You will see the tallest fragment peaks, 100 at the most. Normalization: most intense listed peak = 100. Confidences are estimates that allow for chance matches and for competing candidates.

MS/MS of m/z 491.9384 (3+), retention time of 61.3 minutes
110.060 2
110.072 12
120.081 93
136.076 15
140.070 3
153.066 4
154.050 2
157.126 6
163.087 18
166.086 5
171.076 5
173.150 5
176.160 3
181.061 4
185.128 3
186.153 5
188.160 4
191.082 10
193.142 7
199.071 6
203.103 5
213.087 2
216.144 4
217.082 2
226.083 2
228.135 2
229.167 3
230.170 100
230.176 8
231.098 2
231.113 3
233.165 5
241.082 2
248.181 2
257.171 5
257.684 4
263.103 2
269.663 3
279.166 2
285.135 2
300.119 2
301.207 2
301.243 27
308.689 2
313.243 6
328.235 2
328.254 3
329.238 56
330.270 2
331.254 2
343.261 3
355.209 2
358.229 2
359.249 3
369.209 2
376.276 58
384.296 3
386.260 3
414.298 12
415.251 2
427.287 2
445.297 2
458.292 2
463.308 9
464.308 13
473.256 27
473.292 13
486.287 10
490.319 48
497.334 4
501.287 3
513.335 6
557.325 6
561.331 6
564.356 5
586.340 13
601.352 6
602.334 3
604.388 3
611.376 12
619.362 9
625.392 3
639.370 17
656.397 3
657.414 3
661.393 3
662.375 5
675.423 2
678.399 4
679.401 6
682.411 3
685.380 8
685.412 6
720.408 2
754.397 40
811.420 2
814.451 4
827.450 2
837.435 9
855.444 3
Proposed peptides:
* (+229.16)-VYFDTENK(+229.16)	0.99
Modifications: a TMT 6/10/11-plex tag on the N-terminus and a TMT 6/10/11-plex tag on K8; Backbone bonds with an ion: 6 of 7; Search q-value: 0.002; From protein: Elongation factor G, mitochondrial (GFM1, Q96RP9); Organism: Homo sapiens; Precursor neutral mass: 1472.793 Da; Order not fixed by the main ion series: Y2-F3
Fragment annotation: 376.276: y1, 490.319: y2, 619.362: y3, 720.408: y4, 329.238: b1, 639.370: b3, 754.397: b4, 855.444: b5, 359.249: y1-17, 473.292: y2-17, 601.352: y3-18, 602.334: y3-17, 837.435: b5-18, 301.243: a1, 464.308: a2, 611.376: a3, 827.450: a5, 199.071: internal DT-18, 203.103: internal TE-28, 213.087: internal TE-18, 217.082: internal DT, 231.098: internal TE, 263.103: internal FD, 120.081: F immonium, 136.076: Y immonium, 230.170: cleaved tag

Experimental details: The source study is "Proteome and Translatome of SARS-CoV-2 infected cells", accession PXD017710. Material from Homo sapiens was analysed. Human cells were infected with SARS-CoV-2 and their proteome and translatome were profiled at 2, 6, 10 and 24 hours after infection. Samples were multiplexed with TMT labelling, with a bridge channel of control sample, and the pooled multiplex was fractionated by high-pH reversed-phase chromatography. Sample details: run type: fraction series; material: cells; fraction: 4. Protease used: trypsin. Recorded with HCD fragmentation (instrument: Q Exactive HF).